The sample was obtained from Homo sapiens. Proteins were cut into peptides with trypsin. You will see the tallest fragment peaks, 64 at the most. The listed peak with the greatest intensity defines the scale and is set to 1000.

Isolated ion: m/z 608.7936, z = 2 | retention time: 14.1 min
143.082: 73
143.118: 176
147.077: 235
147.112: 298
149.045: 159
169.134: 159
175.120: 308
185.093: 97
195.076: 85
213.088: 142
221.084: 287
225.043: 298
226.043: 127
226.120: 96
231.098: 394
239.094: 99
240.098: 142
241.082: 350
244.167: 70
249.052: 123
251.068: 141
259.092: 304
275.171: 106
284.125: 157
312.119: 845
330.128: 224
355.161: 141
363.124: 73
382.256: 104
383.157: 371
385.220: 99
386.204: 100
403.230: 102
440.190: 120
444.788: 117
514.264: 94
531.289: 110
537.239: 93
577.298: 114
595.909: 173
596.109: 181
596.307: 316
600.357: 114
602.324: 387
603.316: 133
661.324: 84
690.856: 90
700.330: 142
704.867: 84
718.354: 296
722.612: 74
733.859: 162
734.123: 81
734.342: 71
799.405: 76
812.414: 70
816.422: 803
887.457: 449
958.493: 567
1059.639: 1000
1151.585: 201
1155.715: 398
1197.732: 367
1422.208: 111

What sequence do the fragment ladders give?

Neutral precursor mass: 1215.573 Da, from m/z 608.7936 at charge 2+.

y ions read from the C-terminal end; the starting point is water plus a proton (19.018):
y1 147.112: +128.094 = K
y2 275.171: +128.059 = Q
y3 403.230: +128.059 = Q
y4 531.289: +128.059 = Q
y5 602.324: +71.035 = A
y7 816.422: +214.098 = maybe D + V; order not shown
y8 887.457: +71.035 = A
y9 958.493: +71.036 = A
MH+ exceeds the last y ion by 258.09, corresponding to tentatively E + E

The b-ion series, read from the N-terminus, with a start of 1.007 (one proton):
b2 259.092: +258.085 = tentatively E + E
b3 330.128: +71.036 = A

These singly charged ions give only part of the sequence: {258.085}AA{214.098}AQQQK.

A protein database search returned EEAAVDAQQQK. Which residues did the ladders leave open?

The gap of 258.085 is EE, calculated 258.085.
The gap of 214.098 is VD, calculated 214.095.
Its calculated mass is 1215.573 Da, and the precursor gives 1215.573.

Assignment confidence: high
Fragment ions: 147.112 -> y1, 275.171 -> y2, 403.230 -> y3, 531.289 -> y4, 602.324 -> y5, 816.422 -> y7, 887.457 -> y8, 958.493 -> y9, 259.092 -> b2, 330.128 -> b3, 385.220 -> y3-H2O, 386.204 -> y3-NH3, 514.264 -> y4-NH3, 700.330 -> y6-NH3, 241.082 -> b2-H2O, 312.119 -> b3-H2O, 383.157 -> b4-H2O, 231.098 -> a2, 143.082 -> internal AA